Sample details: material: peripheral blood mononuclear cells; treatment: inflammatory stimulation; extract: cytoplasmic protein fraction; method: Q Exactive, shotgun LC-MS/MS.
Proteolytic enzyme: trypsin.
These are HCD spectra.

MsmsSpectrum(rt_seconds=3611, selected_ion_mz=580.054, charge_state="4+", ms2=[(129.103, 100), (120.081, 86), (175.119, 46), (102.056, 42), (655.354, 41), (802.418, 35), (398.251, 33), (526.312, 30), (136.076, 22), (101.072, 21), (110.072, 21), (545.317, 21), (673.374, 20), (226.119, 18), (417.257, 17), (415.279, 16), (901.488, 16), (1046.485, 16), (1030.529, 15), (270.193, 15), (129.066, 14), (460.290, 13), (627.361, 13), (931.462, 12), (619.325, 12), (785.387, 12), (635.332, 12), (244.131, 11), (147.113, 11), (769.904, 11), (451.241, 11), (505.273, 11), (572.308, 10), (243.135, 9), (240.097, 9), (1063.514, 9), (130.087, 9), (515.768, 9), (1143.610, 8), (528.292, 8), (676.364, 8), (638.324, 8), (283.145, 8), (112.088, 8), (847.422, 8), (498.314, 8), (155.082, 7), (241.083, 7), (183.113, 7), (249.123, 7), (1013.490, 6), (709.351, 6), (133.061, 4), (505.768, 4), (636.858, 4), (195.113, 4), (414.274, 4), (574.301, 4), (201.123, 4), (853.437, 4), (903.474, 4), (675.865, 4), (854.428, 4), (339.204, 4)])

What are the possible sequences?
RLQQEFEDKLEVEQQNKR
How sure: almost certain

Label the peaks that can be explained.
imm(Q) (101.072), imm(E) (102.056), imm(R-NH3) (112.088), imm(F) (120.081), y1 (175.119), int(LE) (243.135), int(DK) (244.131), b2 (270.193), b3 (398.251), y3 (417.257), y7²⁺ (451.241), a4 (498.314), y8²⁺ (515.768), b4 (526.312), y4-NH3 (528.292), y4 (545.317), y9²⁺ (572.308), a5 (627.361), b10-H2O²⁺ (635.332), b5-NH3 (638.324), b5 (655.354), y5 (673.374), b6-NH3 (785.387), b6 (802.418), y7 (901.488), b7 (931.462), y8-NH3 (1013.490), y8 (1030.529), b8 (1046.485), y9 (1143.610)

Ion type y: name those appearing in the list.
y1, y3, y4, y5, y7, y8 and y9.

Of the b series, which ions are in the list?
b2, b3, b4, b5, b6, b7 and b8.